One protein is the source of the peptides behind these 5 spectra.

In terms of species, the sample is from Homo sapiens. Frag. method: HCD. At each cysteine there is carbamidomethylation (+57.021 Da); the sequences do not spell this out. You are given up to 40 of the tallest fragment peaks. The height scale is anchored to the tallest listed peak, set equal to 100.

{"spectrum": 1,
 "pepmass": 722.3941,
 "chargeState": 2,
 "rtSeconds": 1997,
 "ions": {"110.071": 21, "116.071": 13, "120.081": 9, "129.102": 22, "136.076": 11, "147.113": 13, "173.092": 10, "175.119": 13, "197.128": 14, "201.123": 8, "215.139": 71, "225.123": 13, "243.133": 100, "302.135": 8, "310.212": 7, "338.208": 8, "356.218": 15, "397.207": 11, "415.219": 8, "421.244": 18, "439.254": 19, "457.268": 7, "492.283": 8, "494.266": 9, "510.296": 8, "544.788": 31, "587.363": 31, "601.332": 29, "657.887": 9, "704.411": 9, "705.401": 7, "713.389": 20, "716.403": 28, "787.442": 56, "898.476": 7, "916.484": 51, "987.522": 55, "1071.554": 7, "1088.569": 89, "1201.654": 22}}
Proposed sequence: ELITAEAEGNRLK
Assignment confidence: 99%
Could also be: none found
Fragment ions: y1 147.113, y5 587.363, y6 716.403, y7 787.442, y8 916.484, y9 987.522, y9(2+) 494.266, y10 1088.569, y10(2+) 544.788, y11 1201.654, y11(2+) 601.332, b2 243.133, b3 356.218, b4 457.268, y1-H2O 129.102, y8-H2O 898.476, b2-H2O 225.123, b3-H2O 338.208, b4-H2O 439.254, b5-H2O 510.296, a2 215.139, precursor-H2O(2+) 713.389, internal TA 173.092, internal TAE 302.135, internal ITAE 415.219

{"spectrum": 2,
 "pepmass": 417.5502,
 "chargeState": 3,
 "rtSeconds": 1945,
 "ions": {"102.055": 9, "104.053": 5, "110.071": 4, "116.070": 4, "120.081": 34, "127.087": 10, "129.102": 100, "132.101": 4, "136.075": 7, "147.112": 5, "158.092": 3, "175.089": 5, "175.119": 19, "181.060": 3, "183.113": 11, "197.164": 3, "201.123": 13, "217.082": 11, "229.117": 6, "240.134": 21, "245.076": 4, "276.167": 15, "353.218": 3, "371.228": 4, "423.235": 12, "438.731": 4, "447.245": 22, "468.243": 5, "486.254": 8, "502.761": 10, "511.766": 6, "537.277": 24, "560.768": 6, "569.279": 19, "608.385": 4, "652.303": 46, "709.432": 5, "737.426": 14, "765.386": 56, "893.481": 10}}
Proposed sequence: LDEKIDNFTR
Assignment confidence: 99%
Could also be: none found
Fragment ions: y1 175.119, y2 276.167, y3 423.235, y4 537.277, y5 652.303, y6 765.386, y7 893.481, y7(2+) 447.245, y8(2+) 511.766, y9(2+) 569.279, b2 229.117, b4 486.254, y1-NH3 158.092, y7-NH3(2+) 438.731, y8-H2O(2+) 502.761, y9-NH3(2+) 560.768, b4-H2O 468.243, a2 201.123, internal DE-CO 217.082, internal DE 245.076, internal EKI-H2O 353.218, internal EKI 371.228, E immonium 102.055, F immonium 120.081

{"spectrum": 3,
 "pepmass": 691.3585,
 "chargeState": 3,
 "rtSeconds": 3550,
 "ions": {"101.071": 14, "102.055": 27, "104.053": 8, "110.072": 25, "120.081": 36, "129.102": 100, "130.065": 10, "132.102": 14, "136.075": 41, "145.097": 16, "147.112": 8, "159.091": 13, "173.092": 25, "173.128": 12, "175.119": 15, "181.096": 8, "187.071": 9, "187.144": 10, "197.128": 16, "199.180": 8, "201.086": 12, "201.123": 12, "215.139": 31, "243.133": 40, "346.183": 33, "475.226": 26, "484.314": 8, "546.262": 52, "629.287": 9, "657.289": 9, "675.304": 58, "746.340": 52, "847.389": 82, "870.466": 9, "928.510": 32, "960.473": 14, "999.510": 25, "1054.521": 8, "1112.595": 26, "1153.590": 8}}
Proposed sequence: ADNNTLKLELITAEAEGNR
Assignment confidence: 99%
Could also be: none found
Fragment ions: y1 175.119, y3 346.183, y4 475.226, y5 546.262, y6 675.304, y7 746.340, y8 847.389, y9 960.473, b2 187.071, b6 629.287, b8 870.466, b9 999.510, b10 1112.595, y6-H2O 657.289, internal TA-CO 145.097, internal TA 173.092, internal TL-CO 187.144, internal TL-H2O 197.128, internal AE 201.086, internal TL 215.139, internal LE 243.133, internal LKLE 484.314, E immonium 102.055

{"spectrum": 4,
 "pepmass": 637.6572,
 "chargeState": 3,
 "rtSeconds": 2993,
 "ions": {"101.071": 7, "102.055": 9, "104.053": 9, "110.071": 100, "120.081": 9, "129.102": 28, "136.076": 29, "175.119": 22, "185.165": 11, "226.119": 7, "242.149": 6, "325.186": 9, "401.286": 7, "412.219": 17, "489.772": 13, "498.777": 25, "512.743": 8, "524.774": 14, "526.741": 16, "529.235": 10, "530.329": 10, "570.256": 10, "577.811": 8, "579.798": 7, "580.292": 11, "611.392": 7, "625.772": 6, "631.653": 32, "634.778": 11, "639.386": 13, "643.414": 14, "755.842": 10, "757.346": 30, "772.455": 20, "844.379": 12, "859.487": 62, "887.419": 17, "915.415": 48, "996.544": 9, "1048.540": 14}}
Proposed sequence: RENELDSAHSEIELLR
Assignment confidence: 99%
Could also be: none found
Fragment ions: y1 175.119, y3 401.286, y4 530.329, y5 643.414, y6 772.455, y7 859.487, y8 996.544, y8(2+) 498.777, y10(2+) 577.811, b4 529.235, b6 757.346, b7 844.379, b8 915.415, b9(2+) 526.741, b10(2+) 570.256, b11(2+) 634.778, b13(2+) 755.842, y8-H2O(2+) 489.772, b11-H2O(2+) 625.772, a8 887.419, precursor-H2O(3+) 631.653, E immonium 102.055, H immonium 110.071

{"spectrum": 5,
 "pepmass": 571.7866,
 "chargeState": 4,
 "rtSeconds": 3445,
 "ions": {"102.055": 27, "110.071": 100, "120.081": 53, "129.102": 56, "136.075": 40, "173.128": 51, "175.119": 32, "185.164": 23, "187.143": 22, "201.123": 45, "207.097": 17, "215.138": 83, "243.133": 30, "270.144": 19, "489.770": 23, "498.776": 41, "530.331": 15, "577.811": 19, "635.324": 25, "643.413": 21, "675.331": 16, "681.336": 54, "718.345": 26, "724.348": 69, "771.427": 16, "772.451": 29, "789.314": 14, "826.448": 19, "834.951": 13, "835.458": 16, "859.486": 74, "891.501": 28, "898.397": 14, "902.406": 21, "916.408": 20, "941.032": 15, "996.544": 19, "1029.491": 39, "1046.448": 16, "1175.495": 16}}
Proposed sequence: IEMRENELDSAHSEIELLR
Assignment confidence: 99%
Could also be: none found
Fragment ions: y1 175.119, y4 530.331, y5 643.413, y6 772.451, y7 859.486, y8 996.544, y8(2+) 498.776, y10(2+) 577.811, y11(2+) 635.324, y17(3+) 681.336, y18(3+) 724.348, b2 243.133, b7 902.406, y8-H2O(2+) 489.770, a2 215.138, E immonium 102.055, H immonium 110.071

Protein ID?
Testis-specific gene 10 protein (TSGA10, Q9BZW7).

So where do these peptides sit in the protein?
LDEKIDNFTR (238-247), ADNNTLKLELITAEAEGNR (436-454), ELITAEAEGNRLK (444-456), IEMRENELDSAHSEIELLR (536-554), RENELDSAHSEIELLR (539-554).

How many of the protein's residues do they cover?
In residues: 50 of 698, or 7%.